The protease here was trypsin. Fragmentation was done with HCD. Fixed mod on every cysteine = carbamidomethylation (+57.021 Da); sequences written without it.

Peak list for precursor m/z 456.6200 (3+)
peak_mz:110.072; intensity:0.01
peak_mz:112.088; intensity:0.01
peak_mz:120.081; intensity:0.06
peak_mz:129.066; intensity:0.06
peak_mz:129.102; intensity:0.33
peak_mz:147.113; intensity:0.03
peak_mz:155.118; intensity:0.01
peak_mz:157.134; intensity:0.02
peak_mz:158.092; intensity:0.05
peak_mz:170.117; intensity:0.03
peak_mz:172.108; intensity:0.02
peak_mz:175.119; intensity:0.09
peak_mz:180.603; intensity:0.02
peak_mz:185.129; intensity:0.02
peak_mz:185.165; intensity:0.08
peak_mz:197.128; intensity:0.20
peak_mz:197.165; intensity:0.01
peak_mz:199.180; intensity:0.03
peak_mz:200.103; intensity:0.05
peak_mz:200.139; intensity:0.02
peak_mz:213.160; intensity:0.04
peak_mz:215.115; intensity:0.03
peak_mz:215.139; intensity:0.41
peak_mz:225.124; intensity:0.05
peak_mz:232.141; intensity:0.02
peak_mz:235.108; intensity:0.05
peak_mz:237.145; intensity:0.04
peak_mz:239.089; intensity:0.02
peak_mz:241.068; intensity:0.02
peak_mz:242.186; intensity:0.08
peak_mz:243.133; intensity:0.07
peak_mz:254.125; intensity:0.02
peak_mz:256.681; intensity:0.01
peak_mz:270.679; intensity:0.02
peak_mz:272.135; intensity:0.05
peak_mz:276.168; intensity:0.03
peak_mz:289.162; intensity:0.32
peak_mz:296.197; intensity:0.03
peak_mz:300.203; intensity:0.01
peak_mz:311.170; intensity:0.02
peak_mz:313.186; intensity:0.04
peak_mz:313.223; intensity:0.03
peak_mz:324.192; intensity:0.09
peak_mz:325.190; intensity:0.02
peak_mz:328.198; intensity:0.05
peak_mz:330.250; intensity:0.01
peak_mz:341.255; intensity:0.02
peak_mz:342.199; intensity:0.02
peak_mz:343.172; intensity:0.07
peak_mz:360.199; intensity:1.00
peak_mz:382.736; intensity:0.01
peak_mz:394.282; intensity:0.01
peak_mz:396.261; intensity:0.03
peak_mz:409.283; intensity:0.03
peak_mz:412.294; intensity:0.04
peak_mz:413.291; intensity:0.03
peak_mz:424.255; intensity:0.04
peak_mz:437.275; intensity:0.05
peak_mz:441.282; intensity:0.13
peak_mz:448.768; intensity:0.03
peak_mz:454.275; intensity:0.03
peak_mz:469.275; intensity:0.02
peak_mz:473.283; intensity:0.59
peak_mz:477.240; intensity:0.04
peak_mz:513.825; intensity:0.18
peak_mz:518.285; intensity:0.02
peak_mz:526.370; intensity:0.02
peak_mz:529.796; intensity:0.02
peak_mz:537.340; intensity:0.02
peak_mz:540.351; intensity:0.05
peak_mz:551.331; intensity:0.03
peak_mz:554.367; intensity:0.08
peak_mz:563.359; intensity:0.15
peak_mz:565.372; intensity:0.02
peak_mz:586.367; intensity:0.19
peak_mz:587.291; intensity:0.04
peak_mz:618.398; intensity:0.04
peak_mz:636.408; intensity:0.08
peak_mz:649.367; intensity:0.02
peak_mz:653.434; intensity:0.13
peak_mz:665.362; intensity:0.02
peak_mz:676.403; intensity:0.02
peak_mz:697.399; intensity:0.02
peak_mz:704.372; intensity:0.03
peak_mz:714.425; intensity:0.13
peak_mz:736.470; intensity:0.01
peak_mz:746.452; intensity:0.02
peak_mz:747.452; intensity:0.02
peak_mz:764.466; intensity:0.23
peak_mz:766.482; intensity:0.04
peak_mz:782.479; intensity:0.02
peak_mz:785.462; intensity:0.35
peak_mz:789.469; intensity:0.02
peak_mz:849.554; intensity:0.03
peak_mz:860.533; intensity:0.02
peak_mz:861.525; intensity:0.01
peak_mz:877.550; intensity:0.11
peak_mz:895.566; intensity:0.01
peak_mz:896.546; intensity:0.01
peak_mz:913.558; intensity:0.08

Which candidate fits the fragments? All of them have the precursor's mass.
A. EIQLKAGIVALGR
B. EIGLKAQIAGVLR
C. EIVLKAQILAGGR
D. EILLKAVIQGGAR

EIVLKAQILAGGR, listed as C.

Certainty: 99%
Annotated peaks: 112.09: immonium R-NH3; 129.07: int. AG; 157.13: int. LA-CO; 158.09: y1-NH3; 172.11: int. AQ-CO; 175.12: y1; 180.60: y4^2+; 185.13: int. LA; 185.17: int. IV-CO; 200.10: int. AQ; 200.14: int. KA; 213.16: int. IV; 215.12: y2-NH3; 215.14: a2; 225.12: b2-H2O; 232.14: y2; 237.15: y5^2+; 242.19: int. LK; 243.13: b2; 272.14: y3-NH3; 289.16: y3; 313.19: int. AQI; 313.22: int. LKA; 324.19: b3-H2O; 328.20: int. KAQ; 341.26: int. VLK; 342.20: b3; 343.17: y4-NH3; 360.20: y4; 382.74: b7-H2O^2+; 412.29: int. VLKA; 437.28: b4-H2O; 441.28: int. LKAQ; 448.77: y9-NH3^2+; 473.28: y5; 513.83: y10^2+; 563.36: y11^2+; 565.37: b5-H2O; 586.37: y6; 636.41: b6-H2O; 697.40: y7-NH3; 714.43: y7; 764.47: b7-H2O; 782.48: b7; 785.46: y8; 877.55: b8-H2O; 895.57: b8; 913.56: y9